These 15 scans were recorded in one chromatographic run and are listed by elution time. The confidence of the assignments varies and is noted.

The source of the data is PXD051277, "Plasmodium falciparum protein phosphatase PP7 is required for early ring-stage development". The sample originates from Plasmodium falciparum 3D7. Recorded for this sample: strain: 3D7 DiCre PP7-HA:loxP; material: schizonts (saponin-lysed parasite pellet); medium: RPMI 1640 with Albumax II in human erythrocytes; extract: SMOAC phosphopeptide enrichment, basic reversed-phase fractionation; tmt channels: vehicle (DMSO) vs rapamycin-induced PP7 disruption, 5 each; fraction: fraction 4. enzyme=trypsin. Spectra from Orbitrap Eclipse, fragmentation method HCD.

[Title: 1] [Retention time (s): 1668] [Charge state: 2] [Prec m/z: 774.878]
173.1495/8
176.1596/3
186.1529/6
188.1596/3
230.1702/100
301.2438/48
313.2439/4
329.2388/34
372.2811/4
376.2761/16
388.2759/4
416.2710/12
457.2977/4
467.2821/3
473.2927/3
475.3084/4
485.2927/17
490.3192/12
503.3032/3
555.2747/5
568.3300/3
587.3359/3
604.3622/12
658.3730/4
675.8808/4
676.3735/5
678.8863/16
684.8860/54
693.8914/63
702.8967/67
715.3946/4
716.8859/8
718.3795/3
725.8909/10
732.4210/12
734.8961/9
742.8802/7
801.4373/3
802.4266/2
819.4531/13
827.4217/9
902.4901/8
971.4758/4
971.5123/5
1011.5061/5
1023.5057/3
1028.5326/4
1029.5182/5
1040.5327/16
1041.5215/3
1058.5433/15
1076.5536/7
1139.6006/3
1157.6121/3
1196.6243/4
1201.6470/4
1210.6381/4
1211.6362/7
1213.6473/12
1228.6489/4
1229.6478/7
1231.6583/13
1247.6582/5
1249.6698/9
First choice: [TMT6plex]-VSS[Phospho]M[Oxidation]SQNNK[TMT6plex]
Probability correct: 95%
Peak assignments:
mz,ion
230.1702,tag ion
301.2438,a1
329.2388,b1
485.2927,b3-H3PO4
376.2761,y1
819.4531,y5
604.3622,y3
416.2710,b2
732.4210,y4
490.3192,y2
725.8909,parent-H3PO4^2+
902.4901,y6-CH4SO
742.8802,parent-CH4SO^2+
555.2747,a3
388.2759,a2
715.3946,y4-NH3
473.2927,y2-NH3
801.4373,y5-H2O
587.3359,y3-NH3
802.4266,y5-NH3

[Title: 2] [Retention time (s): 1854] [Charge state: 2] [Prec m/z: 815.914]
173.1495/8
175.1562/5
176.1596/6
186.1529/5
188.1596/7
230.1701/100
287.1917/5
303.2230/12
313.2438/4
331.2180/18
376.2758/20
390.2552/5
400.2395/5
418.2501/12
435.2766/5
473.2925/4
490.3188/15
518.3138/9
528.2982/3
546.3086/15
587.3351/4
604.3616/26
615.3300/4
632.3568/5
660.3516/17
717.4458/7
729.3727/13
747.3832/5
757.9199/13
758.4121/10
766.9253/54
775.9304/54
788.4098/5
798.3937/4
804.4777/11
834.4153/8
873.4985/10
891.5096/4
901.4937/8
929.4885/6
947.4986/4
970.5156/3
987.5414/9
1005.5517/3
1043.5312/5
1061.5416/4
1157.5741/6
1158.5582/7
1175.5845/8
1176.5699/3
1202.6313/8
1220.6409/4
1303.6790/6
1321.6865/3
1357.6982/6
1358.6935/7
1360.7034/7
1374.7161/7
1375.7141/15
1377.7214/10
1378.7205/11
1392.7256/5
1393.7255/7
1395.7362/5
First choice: [TMT6plex]-TSQNS[Phospho]SINNK[TMT6plex]
Probability correct: 70%
Lower-ranked matches: [TMT6plex]-TSQNSS[Phospho]INNK[TMT6plex] [30%]
The doubt is over which residue is modified.
Peak assignments (top candidate):
mz,ion
230.1701,tag ion
766.9253,parent-H3PO4^2+
604.3616,y3
376.2758,y1
331.2180,b1
660.3516,b4
490.3188,y2
546.3086,b3
729.3727,b5-H3PO4
418.2501,b2
303.2230,a1
804.4777,y5
873.4985,y6-H3PO4
987.5414,y7-H3PO4
518.3138,a3
1202.6313,y9-H3PO4
717.4458,y4
929.4885,b7-H3PO4
1157.5741,b9-H3PO4
1043.5312,b8-H3PO4
632.3568,a4
390.2552,a2
400.2395,b2-H2O
587.3351,y3-NH3
473.2925,y2-NH3
528.2982,b3-H2O

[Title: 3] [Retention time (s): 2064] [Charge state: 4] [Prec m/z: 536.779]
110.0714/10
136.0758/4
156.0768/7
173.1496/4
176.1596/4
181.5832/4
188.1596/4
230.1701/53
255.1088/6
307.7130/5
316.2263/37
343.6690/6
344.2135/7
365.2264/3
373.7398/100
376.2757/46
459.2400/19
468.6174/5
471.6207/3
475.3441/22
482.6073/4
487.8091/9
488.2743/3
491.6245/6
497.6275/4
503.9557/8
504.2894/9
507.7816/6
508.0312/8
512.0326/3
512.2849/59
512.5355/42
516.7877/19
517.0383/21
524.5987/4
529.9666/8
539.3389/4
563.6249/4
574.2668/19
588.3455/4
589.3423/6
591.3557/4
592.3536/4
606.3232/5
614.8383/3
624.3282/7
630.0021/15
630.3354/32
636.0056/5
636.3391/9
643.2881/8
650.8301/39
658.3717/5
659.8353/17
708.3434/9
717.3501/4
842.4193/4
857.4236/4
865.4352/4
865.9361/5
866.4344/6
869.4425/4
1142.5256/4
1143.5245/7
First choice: [TMT6plex]-NDDS[Phospho]AK[TMT6plex]NDDRVK[TMT6plex]
Probability correct: 99%
Peak assignments:
mz,ion
373.7398,y4^2+
512.2849,parent-H3PO4^4+
230.1701,tag ion
376.2757,y1
512.5355,parent-H3PO4^4+ 13C
650.8301,b8-H3PO4^2+
316.2263,y3^2+
475.3441,y2
574.2668,b3
459.2400,b2
708.3434,b9-H3PO4^2+
643.2881,b4-H3PO4
344.2135,b1
307.7130,y3-NH3^2+
468.6174,y8^3+
658.3717,int(AK[TMT6plex]ND)
488.2743,y6^2+
365.2264,y4-NH3^2+

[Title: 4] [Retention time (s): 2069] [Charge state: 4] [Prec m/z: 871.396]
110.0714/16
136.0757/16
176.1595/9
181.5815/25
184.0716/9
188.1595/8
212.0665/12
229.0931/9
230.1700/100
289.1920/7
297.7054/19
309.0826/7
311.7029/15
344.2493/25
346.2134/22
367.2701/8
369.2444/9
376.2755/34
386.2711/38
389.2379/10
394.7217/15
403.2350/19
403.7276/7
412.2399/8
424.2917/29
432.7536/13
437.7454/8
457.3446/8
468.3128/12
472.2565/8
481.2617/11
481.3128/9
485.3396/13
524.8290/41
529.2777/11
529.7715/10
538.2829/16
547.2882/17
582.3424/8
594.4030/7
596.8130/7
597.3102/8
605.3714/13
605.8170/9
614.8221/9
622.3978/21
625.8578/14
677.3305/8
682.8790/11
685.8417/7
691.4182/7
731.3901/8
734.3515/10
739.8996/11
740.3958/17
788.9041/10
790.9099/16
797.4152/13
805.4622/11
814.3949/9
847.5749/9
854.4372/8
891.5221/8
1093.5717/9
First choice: [TMT6plex]-RVHS[Phospho]NSSNYNNNNNNNS[Phospho]DSNNK[TMT6plex]K[TMT6plex]
Probability correct: 45%
Lower-ranked matches: [TMT6plex]-RVHS[Phospho]NSSNY[Phospho]NNNNNNNSDSNNK[TMT6plex]K[TMT6plex] [30%]
The doubt is over which residue is modified.
Peak assignments (top candidate):
mz,ion
230.1700,tag ion
524.8290,y5^2+
386.2711,b1
376.2755,y1
424.2917,y3^2+
346.2134,b4-H3PO4^2+
622.3978,b3
403.2350,b5-H3PO4^2+
547.2882,b8-H3PO4^2+
136.0757,immonium Y
110.0714,immonium H
311.7029,b3^2+
605.3714,b3-NH3
485.3396,b2
468.3128,b2-NH3
805.4622,b5-H3PO4
481.3128,y4^2+
847.5749,y3
229.0931,int(NN)
1093.5717,b8-H3PO4
457.3446,a2
367.2701,y2^2+
582.3424,y6^2+
691.4182,b4-H3PO4
594.4030,a3
685.8417,b10-H3PO4^2+

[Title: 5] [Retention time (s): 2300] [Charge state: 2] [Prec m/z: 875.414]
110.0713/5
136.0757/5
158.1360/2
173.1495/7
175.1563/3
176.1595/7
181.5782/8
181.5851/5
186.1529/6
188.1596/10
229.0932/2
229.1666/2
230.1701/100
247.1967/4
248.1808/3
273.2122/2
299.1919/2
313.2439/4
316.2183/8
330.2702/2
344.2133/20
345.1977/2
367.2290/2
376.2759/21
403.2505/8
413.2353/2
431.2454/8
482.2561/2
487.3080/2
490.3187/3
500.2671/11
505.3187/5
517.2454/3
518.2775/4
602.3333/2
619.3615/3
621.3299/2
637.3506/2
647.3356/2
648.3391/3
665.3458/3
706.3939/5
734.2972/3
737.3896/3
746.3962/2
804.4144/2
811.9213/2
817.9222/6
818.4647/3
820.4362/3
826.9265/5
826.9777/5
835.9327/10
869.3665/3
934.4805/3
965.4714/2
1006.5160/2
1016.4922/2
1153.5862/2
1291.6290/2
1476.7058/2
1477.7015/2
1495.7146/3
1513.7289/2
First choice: [TMT6plex]-NSS[Phospho]FANNSNEK[TMT6plex]
Probability correct: 95%
Peak assignments:
mz,ion
230.1701,tag ion
376.2759,y1
344.2133,b1
500.2671,b3-H3PO4
316.2183,a1
431.2454,b2
403.2505,a2
706.3939,y4
505.3187,y2
934.4805,y6
619.3615,y3
820.4362,y5
647.3356,b4-H3PO4
487.3080,y2-H2O
413.2353,b2-H2O
602.3333,y3-NH3

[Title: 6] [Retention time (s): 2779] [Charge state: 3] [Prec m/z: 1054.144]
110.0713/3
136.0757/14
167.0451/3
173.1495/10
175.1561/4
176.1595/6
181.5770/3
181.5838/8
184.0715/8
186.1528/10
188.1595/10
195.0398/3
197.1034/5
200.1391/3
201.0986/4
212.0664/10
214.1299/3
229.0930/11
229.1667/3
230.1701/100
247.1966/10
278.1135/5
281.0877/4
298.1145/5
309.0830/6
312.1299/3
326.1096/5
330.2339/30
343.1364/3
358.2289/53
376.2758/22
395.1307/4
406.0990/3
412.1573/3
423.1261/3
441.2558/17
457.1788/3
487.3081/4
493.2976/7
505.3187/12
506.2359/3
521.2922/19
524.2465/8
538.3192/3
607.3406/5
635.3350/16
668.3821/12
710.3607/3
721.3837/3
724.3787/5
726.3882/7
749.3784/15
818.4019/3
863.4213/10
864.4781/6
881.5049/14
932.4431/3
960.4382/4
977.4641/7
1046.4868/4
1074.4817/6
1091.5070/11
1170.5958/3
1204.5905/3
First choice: [TMT6plex]-QYNNNNNINSNNNY[Phospho]SSDGRYEK[TMT6plex]
Probability correct: 55%
Lower-ranked matches: [TMT6plex]-QYNNNNNINS[Phospho]NNNYSSDGRYEK[TMT6plex] [40%]
The doubt is over which residue is modified.
Peak assignments (top candidate):
mz,ion
230.1701,tag ion
358.2289,b1
330.2339,a1
376.2758,y1
521.2922,b2
441.2558,y5^2+
635.3350,b3
749.3784,b4
136.0757,immonium Y
881.5049,y5
668.3821,y3
505.3187,y2
229.0930,int(NN)
1091.5070,b7
863.4213,b5
977.4641,b6
493.2976,a2
864.4781,y5-NH3
1074.4817,b7-NH3
607.3406,a3
278.1135,int(YN)
960.4382,b6-NH3
201.0986,int(NN-CO)
487.3081,y2-H2O
343.1364,int(NNN)
721.3837,a4
214.1299,int(GR)
457.1788,int(NNNN)
1170.5958,y8
1204.5905,b8
506.2359,int(GRYE)

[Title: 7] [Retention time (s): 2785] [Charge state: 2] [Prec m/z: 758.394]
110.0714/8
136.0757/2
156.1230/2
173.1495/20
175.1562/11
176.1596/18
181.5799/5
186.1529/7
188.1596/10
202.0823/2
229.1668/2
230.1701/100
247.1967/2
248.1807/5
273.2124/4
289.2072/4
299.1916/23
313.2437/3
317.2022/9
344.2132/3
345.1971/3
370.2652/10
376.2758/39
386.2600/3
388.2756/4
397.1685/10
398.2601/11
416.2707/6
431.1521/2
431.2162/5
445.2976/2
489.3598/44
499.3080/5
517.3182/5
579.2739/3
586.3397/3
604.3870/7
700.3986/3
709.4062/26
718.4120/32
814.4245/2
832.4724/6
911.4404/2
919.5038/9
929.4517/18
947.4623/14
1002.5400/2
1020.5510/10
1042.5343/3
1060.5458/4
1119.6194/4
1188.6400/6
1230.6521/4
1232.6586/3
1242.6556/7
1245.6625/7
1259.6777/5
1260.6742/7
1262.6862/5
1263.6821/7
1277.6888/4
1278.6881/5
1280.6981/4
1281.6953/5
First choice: [TMT6plex]-S[Phospho]VTSNNDIK[TMT6plex]
Probability correct: 98%
Peak assignments:
mz,ion
230.1701,tag ion
489.3598,y2
376.2758,y1
709.4062,parent-H3PO4^2+
929.4517,b7-H3PO4
398.2601,b2-H3PO4
1020.5510,y7
397.1685,b1
919.5038,y6
604.3870,y3
832.4724,y5
499.3080,b3-H3PO4
1119.6194,y8
586.3397,b4-H3PO4
1042.5343,b8-H3PO4
579.2739,b3-H2O
814.4245,b6-H3PO4
431.1521,int(SNND)
1002.5400,y7-H2O

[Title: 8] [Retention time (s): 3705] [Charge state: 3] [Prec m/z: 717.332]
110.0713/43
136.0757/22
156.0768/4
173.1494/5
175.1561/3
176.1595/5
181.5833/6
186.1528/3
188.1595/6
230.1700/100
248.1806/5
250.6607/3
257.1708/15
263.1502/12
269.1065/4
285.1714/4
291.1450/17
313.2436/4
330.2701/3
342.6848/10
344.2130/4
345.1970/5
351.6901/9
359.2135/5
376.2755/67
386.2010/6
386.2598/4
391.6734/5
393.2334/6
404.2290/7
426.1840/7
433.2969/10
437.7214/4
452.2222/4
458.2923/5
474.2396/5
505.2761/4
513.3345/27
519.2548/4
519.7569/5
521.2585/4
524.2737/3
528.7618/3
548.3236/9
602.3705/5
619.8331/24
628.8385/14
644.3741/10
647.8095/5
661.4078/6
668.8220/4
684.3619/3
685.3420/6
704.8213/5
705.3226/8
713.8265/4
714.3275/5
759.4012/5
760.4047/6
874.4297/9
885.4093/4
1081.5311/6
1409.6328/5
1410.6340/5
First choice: [TMT6plex]-NRS[Phospho]DSMYLDDMHK[TMT6plex]
Probability correct: 85%
Lower-ranked matches: [TMT6plex]-NRSDS[Phospho]MYLDDMHK[TMT6plex] [15%]
The doubt is over which residue is modified.
Peak assignments (top candidate):
mz,ion
230.1700,tag ion
376.2755,y1
110.0713,immonium H
513.3345,y2
136.0757,immonium Y
257.1708,y2^2+
342.6848,b4-H3PO4^2+
644.3741,y3
874.4297,y5
705.3226,b10-H3PO4^2+ 13C
426.1840,b5-H2O^2+
386.2010,b5-H3PO4^2+
759.4012,y4
704.8213,b10-H3PO4^2+
391.6734,b4^2+
344.2130,b1
437.7214,y5^2+
285.1714,b3-H3PO4^2+
250.6607,b2^2+
684.3619,b4-H3PO4

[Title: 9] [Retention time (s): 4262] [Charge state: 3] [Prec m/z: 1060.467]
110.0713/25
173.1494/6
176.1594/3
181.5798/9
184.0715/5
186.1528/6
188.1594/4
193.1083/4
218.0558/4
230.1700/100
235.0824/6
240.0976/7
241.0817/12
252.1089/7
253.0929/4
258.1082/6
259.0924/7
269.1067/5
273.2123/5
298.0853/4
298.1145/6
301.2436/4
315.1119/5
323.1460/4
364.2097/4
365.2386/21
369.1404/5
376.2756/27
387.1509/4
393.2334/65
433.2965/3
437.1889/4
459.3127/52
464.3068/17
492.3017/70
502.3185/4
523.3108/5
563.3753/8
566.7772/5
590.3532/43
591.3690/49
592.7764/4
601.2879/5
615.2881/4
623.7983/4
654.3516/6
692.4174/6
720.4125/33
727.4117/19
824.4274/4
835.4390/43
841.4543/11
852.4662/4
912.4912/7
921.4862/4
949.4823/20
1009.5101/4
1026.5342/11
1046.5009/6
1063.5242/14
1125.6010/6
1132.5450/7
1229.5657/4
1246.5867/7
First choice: [TMT6plex]-YVVEDNNS[Phospho]NMEEEQVNANHMM[Oxidation]K[TMT6plex]
Probability correct: 95%
Peak assignments:
mz,ion
230.1700,tag ion
492.3017,b2
393.2334,b1
459.3127,y2-CH4SO
591.3690,b3
590.3532,y3-CH4SO
835.4390,b5
720.4125,b4
376.2756,y1
110.0713,immonium H
365.2386,a1
949.4823,b6
727.4117,y4-CH4SO
464.3068,a2
1063.5242,b7
241.0817,int(EE-H2O)
1026.5342,y7-CH4SO
841.4543,y5-CH4SO
563.3753,a3
1246.5867,b9-H3PO4
1132.5450,b8-H3PO4
912.4912,y6-CH4SO
259.0924,int(EE)
252.1089,int(NH)
240.0976,int(EQ-H2O)
258.1082,int(EQ)
1046.5009,b7-NH3
692.4174,a4
654.3516,y3
1125.6010,y8-CH4SO
269.1067,int(HM)
523.3108,y2
369.1404,int(EEQ-H2O)
437.1889,int(NANH)
323.1460,int(ANH)
387.1509,int(EEQ)
921.4862,a6

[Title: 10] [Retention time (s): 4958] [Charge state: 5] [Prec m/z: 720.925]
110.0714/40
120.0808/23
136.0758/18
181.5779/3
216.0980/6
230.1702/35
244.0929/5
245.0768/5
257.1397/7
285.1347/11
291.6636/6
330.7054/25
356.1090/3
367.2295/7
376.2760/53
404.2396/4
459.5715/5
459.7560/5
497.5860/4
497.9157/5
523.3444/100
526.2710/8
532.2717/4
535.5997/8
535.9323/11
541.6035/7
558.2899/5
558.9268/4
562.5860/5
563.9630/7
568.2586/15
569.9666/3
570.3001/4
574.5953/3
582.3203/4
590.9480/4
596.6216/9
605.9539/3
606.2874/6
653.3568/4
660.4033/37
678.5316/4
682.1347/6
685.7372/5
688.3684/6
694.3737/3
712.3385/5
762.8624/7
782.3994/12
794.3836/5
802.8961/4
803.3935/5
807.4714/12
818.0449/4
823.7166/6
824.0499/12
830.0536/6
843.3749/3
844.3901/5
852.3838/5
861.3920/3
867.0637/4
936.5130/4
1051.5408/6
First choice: [TMT6plex]-HTNAEGRSRS[Phospho]S[Phospho]NNIYTNEEDEFHFK[TMT6plex]
Probability correct: 25%
Lower-ranked matches: [TMT6plex]-HTNAEGRS[Phospho]RSS[Phospho]NNIYTNEEDEFHFK[TMT6plex] [25%]; [TMT6plex]-HTNAEGRS[Phospho]RS[Phospho]SNNIYTNEEDEFHFK[TMT6plex] [25%]
The doubt is over which residue is modified.
Peak assignments (top candidate):
mz,ion
523.3444,y2
376.2760,y1
110.0714,immonium H
660.4033,y3
230.1702,tag ion
330.7054,y3^2+
120.0808,immonium F
136.0758,immonium Y
807.4714,y4
782.3994,b5
285.1347,int(FH)
526.2710,y6^2+
367.2295,b1
257.1397,int(FH-CO)
762.8624,y10^2+
291.6636,b3^2+
216.0980,int(TN)
1051.5408,y6
245.0768,int(ED)
844.3901,y11^2+
712.3385,y9^2+
459.7560,y5-H2O^2+
244.0929,int(NE)
936.5130,y5
582.3203,b3
653.3568,b4
404.2396,y4^2+

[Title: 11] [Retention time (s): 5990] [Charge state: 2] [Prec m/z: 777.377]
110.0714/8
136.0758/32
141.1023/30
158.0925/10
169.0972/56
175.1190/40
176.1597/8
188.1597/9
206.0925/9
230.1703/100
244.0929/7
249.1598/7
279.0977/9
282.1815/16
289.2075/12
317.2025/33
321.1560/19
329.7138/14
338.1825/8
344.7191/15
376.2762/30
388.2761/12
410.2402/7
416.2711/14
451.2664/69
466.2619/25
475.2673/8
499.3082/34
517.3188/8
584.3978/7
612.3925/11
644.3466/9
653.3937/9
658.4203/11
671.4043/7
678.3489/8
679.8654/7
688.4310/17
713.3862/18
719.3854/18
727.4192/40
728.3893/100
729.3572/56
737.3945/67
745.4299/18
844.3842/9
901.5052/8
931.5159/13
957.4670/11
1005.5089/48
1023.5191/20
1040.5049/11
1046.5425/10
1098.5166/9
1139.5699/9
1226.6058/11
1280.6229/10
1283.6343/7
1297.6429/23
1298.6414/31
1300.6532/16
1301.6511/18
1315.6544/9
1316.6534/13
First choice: [TMT6plex]-SVT[Phospho]IDYDLYR
Probability correct: 99%
Peak assignments:
mz,ion
728.3893,parent-H3PO4^2+
230.1703,tag ion
451.2664,y3
729.3572,y5
1005.5089,b7-H3PO4
175.1190,y1
727.4192,b5-H3PO4
499.3082,b3-H3PO4
317.2025,b1
136.0758,immonium Y
321.1560,y2-NH3
416.2711,b2
388.2761,a2
289.2075,a1
612.3925,b4-H3PO4
957.4670,y7
1040.5049,y8-H3PO4
158.0925,y1-NH3
279.0977,int(DY)
844.3842,y6
1139.5699,y9-H3PO4
338.1825,y2

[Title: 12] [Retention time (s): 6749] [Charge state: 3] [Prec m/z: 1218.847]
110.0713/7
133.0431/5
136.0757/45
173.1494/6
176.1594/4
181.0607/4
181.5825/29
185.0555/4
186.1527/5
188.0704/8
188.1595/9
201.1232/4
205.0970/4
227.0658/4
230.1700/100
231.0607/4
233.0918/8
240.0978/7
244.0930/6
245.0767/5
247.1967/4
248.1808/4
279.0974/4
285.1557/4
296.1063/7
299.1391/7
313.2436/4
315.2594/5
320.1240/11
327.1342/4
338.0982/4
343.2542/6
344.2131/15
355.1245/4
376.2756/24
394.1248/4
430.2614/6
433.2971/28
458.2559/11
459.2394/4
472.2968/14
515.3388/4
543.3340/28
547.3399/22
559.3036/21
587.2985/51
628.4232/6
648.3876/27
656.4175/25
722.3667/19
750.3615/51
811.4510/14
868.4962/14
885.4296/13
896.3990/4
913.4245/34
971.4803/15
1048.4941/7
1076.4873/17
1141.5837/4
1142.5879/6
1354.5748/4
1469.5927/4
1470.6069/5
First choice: [TMT6plex]-NNEYYYYDDEQDLDS[Phospho]YNGLC[Carbamidomethyl]YTNGK[TMT6plex]
Probability correct: 60%
Lower-ranked matches: [TMT6plex]-NNEYYYYDDEQDLDSY[Phospho]NGLC[Carbamidomethyl]YTNGK[TMT6plex] [35%]
The doubt is over which residue is modified.
Peak assignments (top candidate):
mz,ion
230.1700,tag ion
587.2985,b3
750.3615,b4
136.0757,immonium Y
913.4245,b5
433.2971,y2
648.3876,y4
376.2756,y1
547.3399,y3
559.3036,a3
722.3667,a4
1076.4873,b6
971.4803,y6
344.2131,b1
811.4510,y5
885.4296,a5
458.2559,b2
1048.4941,a6
299.1391,int(YY-CO)
430.2614,a2
244.0930,int(NE)
1470.6069,b9 13C
133.0431,immonium C(cam)
245.0767,int(DE)
394.1248,int(YDD)
1354.5748,b8
1469.5927,b9
327.1342,int(YY)
285.1557,int(NGL)
227.0658,int(DE-H2O)
231.0607,int(DD)
1141.5837,y8
896.3990,b5-NH3
279.0974,int(YD)

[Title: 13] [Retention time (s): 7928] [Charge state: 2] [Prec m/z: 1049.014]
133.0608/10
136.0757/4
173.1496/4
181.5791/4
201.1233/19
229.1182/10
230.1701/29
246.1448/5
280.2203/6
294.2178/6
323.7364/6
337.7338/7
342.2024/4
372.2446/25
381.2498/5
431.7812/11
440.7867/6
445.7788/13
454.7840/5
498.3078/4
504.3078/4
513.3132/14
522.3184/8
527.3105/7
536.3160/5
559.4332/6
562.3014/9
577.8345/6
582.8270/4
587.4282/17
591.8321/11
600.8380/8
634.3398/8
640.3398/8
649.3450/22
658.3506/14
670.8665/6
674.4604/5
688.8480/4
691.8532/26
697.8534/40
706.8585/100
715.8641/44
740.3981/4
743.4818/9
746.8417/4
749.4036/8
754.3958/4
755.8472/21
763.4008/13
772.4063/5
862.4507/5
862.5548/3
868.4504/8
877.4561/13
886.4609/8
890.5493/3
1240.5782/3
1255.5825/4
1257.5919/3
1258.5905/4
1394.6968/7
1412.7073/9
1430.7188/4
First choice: [TMT6plex]-K[TMT6plex]SS[Phospho]FYEDDLLDIN
Probability correct: 98%
Peak assignments:
mz,ion
706.8585,b8-H3PO4^2+
230.1701,tag ion
649.3450,b7-H3PO4^2+
755.8472,b8^2+
587.4282,b1
763.4008,b9-H3PO4^2+
877.4561,b11-H3PO4^2+
591.8321,b6-H3PO4^2+
133.0608,y1
229.1182,y2-NH3
743.4818,b3-H3PO4
1412.7073,b8-H3PO4
559.4332,a1
674.4604,b2
246.1448,y2
136.0757,immonium Y
342.2024,int(DLL)
746.8417,b8-H2O^2+
890.5493,b4-H3PO4

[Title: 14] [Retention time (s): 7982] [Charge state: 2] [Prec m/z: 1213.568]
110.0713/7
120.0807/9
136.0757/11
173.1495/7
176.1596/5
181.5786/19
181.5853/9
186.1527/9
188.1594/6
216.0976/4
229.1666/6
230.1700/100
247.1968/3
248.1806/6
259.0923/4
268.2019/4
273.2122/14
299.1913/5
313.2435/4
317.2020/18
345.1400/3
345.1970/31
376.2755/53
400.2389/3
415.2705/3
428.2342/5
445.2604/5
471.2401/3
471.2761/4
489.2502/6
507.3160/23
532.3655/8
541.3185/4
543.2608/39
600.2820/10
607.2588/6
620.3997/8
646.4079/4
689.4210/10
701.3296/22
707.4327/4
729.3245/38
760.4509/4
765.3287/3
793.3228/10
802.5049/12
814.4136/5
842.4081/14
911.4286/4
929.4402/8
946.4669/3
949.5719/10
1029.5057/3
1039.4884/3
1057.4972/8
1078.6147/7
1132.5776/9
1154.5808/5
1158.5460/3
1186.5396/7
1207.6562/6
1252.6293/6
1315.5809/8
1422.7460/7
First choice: [TMT6plex]-DM[Oxidation]DGEISQEEFLS[Phospho]IMK[TMT6plex]
Probability correct: 99%
Peak assignments:
mz,ion
230.1700,tag ion
376.2755,y1
543.2608,b3-CH4SO
729.3245,b5-CH4SO
345.1970,b1
507.3160,y2
317.2020,a1
842.4081,b6-CH4SO
802.5049,y5-H3PO4
689.4210,y4-H3PO4
949.5719,y6-H3PO4
793.3228,b5
600.2820,b4-CH4SO
120.0807,immonium F
620.3997,y3
929.4402,b7-CH4SO
1315.5809,b10-CH4SO
1057.4972,b8-CH4SO
1078.6147,y7-H3PO4
1186.5396,b9-CH4SO
1422.7460,y10-H3PO4
607.2588,b3
1207.6562,y8-H3PO4
428.2342,b2-CH4SO
765.3287,a5
345.1400,int(SQE)

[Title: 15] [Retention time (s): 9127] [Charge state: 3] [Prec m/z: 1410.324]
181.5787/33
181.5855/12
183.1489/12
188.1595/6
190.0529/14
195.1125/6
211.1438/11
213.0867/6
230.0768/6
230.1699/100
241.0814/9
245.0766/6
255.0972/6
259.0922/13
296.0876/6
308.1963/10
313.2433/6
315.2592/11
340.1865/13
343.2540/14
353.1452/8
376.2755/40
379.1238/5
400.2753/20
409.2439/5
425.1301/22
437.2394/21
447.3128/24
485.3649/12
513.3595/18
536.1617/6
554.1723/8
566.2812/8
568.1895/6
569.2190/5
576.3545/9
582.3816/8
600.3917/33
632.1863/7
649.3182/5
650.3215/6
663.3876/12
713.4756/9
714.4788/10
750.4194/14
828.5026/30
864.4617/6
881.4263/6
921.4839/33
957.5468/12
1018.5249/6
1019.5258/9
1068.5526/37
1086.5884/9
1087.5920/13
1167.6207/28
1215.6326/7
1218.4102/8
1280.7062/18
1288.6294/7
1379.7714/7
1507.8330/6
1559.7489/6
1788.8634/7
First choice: [TMT6plex]-LGLSIDEEENNDIDLPPLEETVDATDS[Phospho]K[TMT6plex]M[Oxidation]EEVD
Probability correct: 45%
Lower-ranked matches: [TMT6plex]-LGLSIDEEENNDIDLPPLEETVDAT[Phospho]DSK[TMT6plex]M[Oxidation]EEVD [30%]; [TMT6plex]-LGLSIDEEENNDIDLPPLEET[Phospho]VDATDSK[TMT6plex]M[Oxidation]EEVD [15%]
The doubt is over which residue is modified.
Peak assignments (top candidate):
mz,ion
230.1699,tag ion
600.3917,b4
828.5026,b6
437.2394,int(PPLE)
400.2753,b2
513.3595,b3
343.2540,b1
340.1865,int(PLE)
485.3649,a3
957.5468,b7
315.2592,a1
308.1963,int(LPP)
713.4756,b5
1086.5884,b8
566.2812,int(PPLEE)
582.3816,b4-H2O
1215.6326,b9